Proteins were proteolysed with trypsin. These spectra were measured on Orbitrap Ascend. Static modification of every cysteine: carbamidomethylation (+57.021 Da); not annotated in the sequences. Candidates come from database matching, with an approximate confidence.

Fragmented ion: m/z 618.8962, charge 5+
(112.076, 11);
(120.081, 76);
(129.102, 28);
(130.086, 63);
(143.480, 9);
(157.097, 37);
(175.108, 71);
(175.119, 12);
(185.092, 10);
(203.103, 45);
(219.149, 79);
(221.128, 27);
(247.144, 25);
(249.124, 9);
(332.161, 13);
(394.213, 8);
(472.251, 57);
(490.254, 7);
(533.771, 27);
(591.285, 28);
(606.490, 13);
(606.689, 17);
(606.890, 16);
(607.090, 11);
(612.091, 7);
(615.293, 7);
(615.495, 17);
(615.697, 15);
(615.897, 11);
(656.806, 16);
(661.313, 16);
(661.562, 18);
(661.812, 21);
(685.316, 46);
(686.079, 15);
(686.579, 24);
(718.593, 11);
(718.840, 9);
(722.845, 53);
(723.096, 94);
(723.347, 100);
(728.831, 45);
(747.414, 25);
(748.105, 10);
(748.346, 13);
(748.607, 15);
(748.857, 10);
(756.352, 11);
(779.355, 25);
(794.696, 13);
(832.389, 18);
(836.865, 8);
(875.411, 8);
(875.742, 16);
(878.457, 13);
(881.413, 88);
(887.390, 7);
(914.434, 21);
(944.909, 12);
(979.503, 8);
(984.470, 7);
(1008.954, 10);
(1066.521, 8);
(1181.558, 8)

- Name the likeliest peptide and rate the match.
  TTFVFLDHLKDTDTSGMDSTMKFPAER (firm)

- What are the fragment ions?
  - 175.119: y1
- 472.251: y4
- 747.414: y6
- 878.457: y7
- 979.503: y8
- 490.254: y8++
- 533.771: y9++
- 1181.558: y10
- 591.285: y10++
- 656.806: y11++
- 685.316: y12++
- 728.831: y13++
- 779.355: y14++
- 836.865: y15++
- 887.390: y16++
- 944.909: y17++
- 1008.954: y18++
- 756.352: y20+++
- 794.696: y21+++
- 832.389: y22+++
- 881.413: y23+++
- 914.434: y24+++
- 203.103: b2
- 185.092: b2-H2O
- 332.161: b3-H2O
- 175.108: a2
- 615.293: prec-H2O^5
- 615.495: prec-NH3^5
- 219.149: int. FV-CO
- 221.128: int. TF-CO
- 247.144: int. FV
- 249.124: int. TF
- 394.213: int. FVF
- 120.081: imm F
- 615.697: prec-NH3^5 isotope
- 615.897: prec-NH3^5 2nd isotope

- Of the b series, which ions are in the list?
  b2.

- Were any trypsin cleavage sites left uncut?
  2; cleavage was missed after K10 and K22.